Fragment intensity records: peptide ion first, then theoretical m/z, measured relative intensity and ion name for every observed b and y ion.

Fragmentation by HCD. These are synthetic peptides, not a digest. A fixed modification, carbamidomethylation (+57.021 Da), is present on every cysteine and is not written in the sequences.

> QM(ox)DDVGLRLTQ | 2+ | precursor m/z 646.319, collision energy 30
147.076,22 <y1>
248.124,17 <y2>
276.101,9 <b2>
361.208,2 <y3>
391.128,2 <b3>
506.155,2 <b4>
517.309,19 <y4>
573.285,5 <b10²⁺>
582.290,1 <y10²⁺>
630.393,10 <y5>
687.415,100 <y6>
786.483,25 <y7>
901.510,12 <y8>
1016.537,29 <y9>
1044.514,1 <b9>
1145.562,1 <b10>
1163.573,2 <y10>

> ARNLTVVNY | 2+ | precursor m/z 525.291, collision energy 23
182.081,30 <y1>
296.124,59 <y2>
328.198,5 <b6²⁺>
377.732,13 <b7²⁺>
395.193,13 <y3>
434.754,11 <b8²⁺>
455.272,5 <b4>
494.261,4 <y4>
556.320,12 <b5>
595.309,1 <y5>
655.389,70 <b6>
754.457,100 <b7>
868.500,35 <b8>

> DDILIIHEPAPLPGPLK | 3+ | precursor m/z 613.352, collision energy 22
147.113,2 <y1>
231.061,14 <b2>
256.166,3 <y5²⁺>
344.145,34 <b3>
361.234,30 <y7²⁺>
445.279,3 <y9²⁺>
457.229,21 <b4>
511.324,21 <y5>
523.779,2 <b9²⁺>
559.298,9 <b10²⁺>
570.313,9 <b5>
578.330,11 <y11²⁺>
607.824,5 <b11²⁺>
624.408,2 <y6>
634.872,31 <y12²⁺>
664.366,2 <b12²⁺>
683.397,2 <b6>
691.414,55 <y13²⁺>
721.461,41 <y7>
747.956,100 <y14²⁺>
789.930,2 <b15²⁺>
792.498,2 <y8>
804.498,24 <y15²⁺>
820.456,2 <b7>
889.551,9 <y9>
949.499,7 <b8>
1018.593,2 <y10>
1117.589,14 <b10>

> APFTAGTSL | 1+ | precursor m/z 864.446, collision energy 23
169.097,8 <b2>
219.134,3 <y2>
316.166,10 <b3>
320.182,2 <y3>
377.203,4 <y4>
417.213,66 <b4>
448.240,14 <y5>
488.250,94 <b5>
545.272,49 <b6>
549.288,57 <y6>
646.320,100 <b7>
696.356,17 <y7>
733.352,61 <b8>
793.409,23 <y8>

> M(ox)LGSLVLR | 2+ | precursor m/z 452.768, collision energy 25
175.119,6 <y1>
261.127,26 <b2>
288.203,8 <y2>
318.148,5 <b3>
387.271,16 <y3>
405.180,3 <b4>
500.355,8 <y4>
587.388,15 <y5>
644.409,100 <y6>
757.493,12 <y7>

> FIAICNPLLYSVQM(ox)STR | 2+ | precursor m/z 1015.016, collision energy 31
175.119,7 <y1>
261.160,75 <b2>
332.197,100 <b3>
363.199,9 <y3>
445.281,13 <b4>
510.234,7 <y4>
605.312,2 <b5>
638.293,19 <y5>
655.842,9 <y11²⁺>
719.354,3 <b6>
737.361,13 <y6>
816.407,3 <b7>
824.393,61 <y7>
929.491,7 <b8>
987.456,77 <y8>
1100.541,37 <y9>
1213.625,10 <y10>
1310.677,96 <y11>
1424.720,25 <y12>
1584.751,31 <y13>
1697.835,3 <y14>

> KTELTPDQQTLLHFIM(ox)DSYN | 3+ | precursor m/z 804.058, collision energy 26
133.061,82 <y1>
296.124,18 <y2>
472.277,18 <b4>
521.264,18 <b9²⁺>
571.788,18 <b10²⁺>
573.324,36 <b5>
753.402,18 <b13²⁺>
785.404,18 <b7>
826.936,36 <b14²⁺>
883.478,100 <b15²⁺>
913.463,9 <b8>
956.995,73 <b16²⁺>
1014.509,55 <b17²⁺>
1058.025,100 <b18²⁺>
1139.557,45 <b19²⁺>

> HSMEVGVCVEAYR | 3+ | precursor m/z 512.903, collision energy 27
175.119,10 <y1>
225.098,5 <b2>
319.169,3 <y5²⁺>
321.139,4 <b6²⁺>
338.182,9 <y2>
370.673,10 <b7²⁺>
399.184,29 <y6²⁺>
409.219,28 <y3>
450.689,5 <b8²⁺>
485.181,20 <b4>
538.262,72 <y4>
584.250,14 <b5>
637.330,64 <y5>
641.271,100 <b6>
740.340,53 <b7>
797.361,100 <y6>
900.370,17 <b8>
953.451,4 <y8>

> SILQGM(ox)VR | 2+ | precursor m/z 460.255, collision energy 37
175.119,38 <y1>
201.123,90 <b2>
274.187,15 <y2>
303.655,2 <y5²⁺>
314.207,5 <b3>
421.223,2 <y3>
478.244,100 <y4>
606.303,85 <y5>
719.387,65 <y6>

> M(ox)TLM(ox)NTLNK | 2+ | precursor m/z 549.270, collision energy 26
147.113,34 <y1>
249.090,69 <b2>
261.156,62 <y2>
362.174,22 <b3>
368.687,5 <y6²⁺>
374.240,18 <y3>
425.229,19 <y7²⁺>
475.287,16 <y4>
475.752,2 <y8²⁺>
509.210,7 <b4>
589.330,43 <y5>
623.253,7 <b5>
724.300,7 <b6>
736.366,95 <y6>
837.384,6 <b7>
849.450,100 <y7>
950.498,28 <y8>

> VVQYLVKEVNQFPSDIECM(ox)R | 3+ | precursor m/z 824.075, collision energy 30
175.119,4 <y1>
199.144,15 <b2>
327.203,25 <b3>
480.282,1 <b8²⁺>
482.185,5 <y3>
490.266,10 <b4>
512.215,38 <y8²⁺>
585.750,5 <y9²⁺>
586.837,3 <b10²⁺>
603.350,14 <b5>
611.228,9 <y4>
650.867,10 <b11²⁺>
702.419,9 <b6>
724.312,10 <y5>
839.339,9 <y6>
884.903,5 <y14²⁺>
926.371,16 <y7>
934.438,4 <y15²⁺>
990.979,3 <y16²⁺>
1023.423,100 <y8>
1058.625,8 <b9>
1072.511,3 <y17²⁺>
1136.541,1 <y18²⁺>
1170.492,9 <y9>
1172.667,5 <b10>
1300.726,4 <b11>
1412.593,1 <y11>
1640.704,1 <y13>

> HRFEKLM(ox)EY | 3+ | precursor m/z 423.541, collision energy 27
147.587,10 <b2²⁺>
182.081,100 <y1>
285.643,6 <b4²⁺>
294.167,9 <b2>
311.124,2 <y2>
349.690,16 <b5²⁺>
406.232,26 <b6²⁺>
441.236,1 <b3>
458.159,1 <y3>
479.750,29 <b7²⁺>
544.271,49 <b8²⁺>
566.279,5 <y8²⁺>
570.278,11 <b4>
698.373,6 <b5>
811.457,4 <b6>

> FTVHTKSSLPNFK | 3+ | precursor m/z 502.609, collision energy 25
147.113,7 <y1>
249.123,27 <b2>
253.142,10 <y4²⁺>
294.181,6 <y2>
309.684,2 <y5²⁺>
357.700,8 <b6²⁺>
396.716,3 <y7²⁺>
401.216,8 <b7²⁺>
408.224,2 <y3>
444.732,2 <b8²⁺>
460.764,2 <y8²⁺>
485.251,9 <b4>
501.274,19 <b9²⁺>
505.277,66 <y4>
511.287,15 <y9²⁺>
579.817,58 <y10²⁺>
586.298,6 <b5>
606.822,5 <b11²⁺>
618.361,9 <y5>
629.351,100 <y11²⁺>
679.875,79 <y12²⁺>
705.393,12 <y6>
714.393,8 <b6>
792.425,25 <y7>
920.520,6 <y8>
1001.541,2 <b9>
1021.568,8 <y9>